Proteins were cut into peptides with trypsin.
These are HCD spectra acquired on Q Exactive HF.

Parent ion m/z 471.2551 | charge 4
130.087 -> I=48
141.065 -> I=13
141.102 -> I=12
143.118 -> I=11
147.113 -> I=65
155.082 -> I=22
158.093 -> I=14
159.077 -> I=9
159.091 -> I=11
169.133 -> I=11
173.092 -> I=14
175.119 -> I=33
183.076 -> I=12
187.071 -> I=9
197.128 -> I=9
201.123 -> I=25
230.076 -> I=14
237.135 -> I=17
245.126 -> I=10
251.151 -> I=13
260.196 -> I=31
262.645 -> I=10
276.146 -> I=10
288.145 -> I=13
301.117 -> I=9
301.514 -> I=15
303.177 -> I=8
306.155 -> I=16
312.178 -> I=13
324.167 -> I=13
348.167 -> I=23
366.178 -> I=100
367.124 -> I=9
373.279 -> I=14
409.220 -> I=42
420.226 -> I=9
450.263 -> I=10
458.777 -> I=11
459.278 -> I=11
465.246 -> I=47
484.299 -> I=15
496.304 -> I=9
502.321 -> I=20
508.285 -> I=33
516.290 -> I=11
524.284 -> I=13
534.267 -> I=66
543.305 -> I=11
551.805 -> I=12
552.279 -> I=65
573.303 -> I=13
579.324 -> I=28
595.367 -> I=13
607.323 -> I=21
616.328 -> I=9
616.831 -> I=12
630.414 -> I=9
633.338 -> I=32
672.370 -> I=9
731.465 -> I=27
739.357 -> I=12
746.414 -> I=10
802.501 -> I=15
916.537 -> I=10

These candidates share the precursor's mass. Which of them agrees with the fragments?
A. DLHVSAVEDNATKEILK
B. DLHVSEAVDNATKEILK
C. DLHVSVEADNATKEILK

Option C, DLHVSVEADNATKEILK.

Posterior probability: 99%
Matched peaks: y1-NH3 (130.087), y1 (147.113), internal-AT-H2O (155.082), internal-AD-CO (159.077), internal-AT (173.092), internal-AD (187.071), a2 (201.123), internal-DN (230.076), internal-HV (237.135), internal-LH (251.151), y2 (260.196), internal-HVS-H2O (306.155), internal-HVS (324.167), b3-H2O (348.167), b3 (366.178), y3 (373.279), y8-NH3++ (450.263), y8++ (458.777), y8++ iso1 (459.278), b4 (465.246), y4 (502.321), y9++ (516.290), a5 (524.284), b5-H2O (534.267), y10-NH3++ (543.305), y10++ (551.805), b5 (552.279), y11-H2O++ (607.323), y11++ (616.328), y11++ iso1 (616.831), y5 (630.414), b6-H2O (633.338), y6 (731.465), y7 (802.501), y8 (916.537)